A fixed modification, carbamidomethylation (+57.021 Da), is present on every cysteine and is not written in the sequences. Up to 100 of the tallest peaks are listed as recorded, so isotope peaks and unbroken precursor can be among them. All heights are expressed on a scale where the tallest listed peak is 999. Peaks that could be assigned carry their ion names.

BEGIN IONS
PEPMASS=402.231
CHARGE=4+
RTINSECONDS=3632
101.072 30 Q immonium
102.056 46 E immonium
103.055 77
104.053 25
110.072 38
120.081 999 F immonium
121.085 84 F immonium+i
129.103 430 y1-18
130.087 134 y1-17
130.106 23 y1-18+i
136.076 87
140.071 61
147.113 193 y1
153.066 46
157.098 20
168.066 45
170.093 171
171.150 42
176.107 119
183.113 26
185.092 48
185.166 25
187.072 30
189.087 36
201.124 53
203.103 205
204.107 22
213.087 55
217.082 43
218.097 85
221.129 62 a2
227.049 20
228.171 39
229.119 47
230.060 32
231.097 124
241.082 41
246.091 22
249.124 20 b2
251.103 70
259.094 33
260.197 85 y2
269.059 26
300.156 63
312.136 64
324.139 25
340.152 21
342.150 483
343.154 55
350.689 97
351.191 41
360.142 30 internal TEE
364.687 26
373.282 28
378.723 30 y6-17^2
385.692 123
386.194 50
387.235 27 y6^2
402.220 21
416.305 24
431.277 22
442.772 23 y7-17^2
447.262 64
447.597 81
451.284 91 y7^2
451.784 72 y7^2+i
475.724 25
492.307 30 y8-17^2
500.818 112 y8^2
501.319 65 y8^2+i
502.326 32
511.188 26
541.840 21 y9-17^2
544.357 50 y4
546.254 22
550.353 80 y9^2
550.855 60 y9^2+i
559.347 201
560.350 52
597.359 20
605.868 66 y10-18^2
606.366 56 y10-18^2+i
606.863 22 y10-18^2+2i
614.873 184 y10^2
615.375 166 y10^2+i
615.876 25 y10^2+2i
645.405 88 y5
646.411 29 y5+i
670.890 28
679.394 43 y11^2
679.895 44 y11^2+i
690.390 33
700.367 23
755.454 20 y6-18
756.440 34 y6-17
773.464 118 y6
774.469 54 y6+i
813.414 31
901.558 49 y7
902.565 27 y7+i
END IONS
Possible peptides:
1) FTEEVVKQTQRIK | 99%
Backbone bonds with an ion: 10 of 12
Source protein: 4-trimethylaminobutyraldehyde dehydrogenase (ALDH9A1, P49189)
Organism: Homo sapiens

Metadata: Sample: Homo sapiens. Proteolysis: trypsin. Fragmented by HCD.